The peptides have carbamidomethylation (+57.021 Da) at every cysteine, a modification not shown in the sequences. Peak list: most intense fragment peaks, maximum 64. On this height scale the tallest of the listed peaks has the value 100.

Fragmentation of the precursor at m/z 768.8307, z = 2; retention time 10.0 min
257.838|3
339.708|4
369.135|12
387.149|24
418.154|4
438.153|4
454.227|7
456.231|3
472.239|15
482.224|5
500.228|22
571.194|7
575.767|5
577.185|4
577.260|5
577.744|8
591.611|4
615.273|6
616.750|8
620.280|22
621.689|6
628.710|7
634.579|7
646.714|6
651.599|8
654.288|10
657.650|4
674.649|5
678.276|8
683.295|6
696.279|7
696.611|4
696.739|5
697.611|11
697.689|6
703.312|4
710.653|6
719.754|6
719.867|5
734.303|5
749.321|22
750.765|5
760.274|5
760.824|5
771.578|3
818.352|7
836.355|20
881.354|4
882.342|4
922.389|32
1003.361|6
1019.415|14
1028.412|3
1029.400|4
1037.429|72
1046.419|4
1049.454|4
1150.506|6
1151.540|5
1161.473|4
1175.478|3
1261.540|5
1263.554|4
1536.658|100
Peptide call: EGAEINSSEEQESK
Match probability: 90%
Formula: C60H97N17O30 | Theoretical neutral mass: 1535.6587 Da | Matched intensity: 58% | Bond coverage: 6 of 13 | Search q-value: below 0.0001 | Species: Bos taurus | Measured neutral mass: 1535.647 Da
Labelled peaks: 369.135 b4-H2O, 387.149 b4, 418.154 internal NSSE, 472.239 a5, 482.224 b5-H2O, 500.228 b5, 575.767 y10++, 620.280 y5, 683.295 b7-H2O, 749.321 y6, 818.352 y7-H2O, 836.355 y7, 1019.415 y9-H2O, 1028.412 b10-H2O, 1029.400 b10-NH3, 1037.429 y9, 1046.419 b10, 1150.506 y10, 1261.540 y11-H2O, 1536.658 prec

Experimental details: The sample derives from Bos taurus. Embryo pools lysed, reduced, alkylated and Trypsin/LysC digested with PreOmics iST kit; one embryo-equivalent (~300 ng) on Aurora C18 nanoLC column, 120 min gradient, timsTOF Pro DDA-PASEF; spectral counting quantification. The protease used was trypsin. Measurements were performed with timsTOF Pro as the instrument.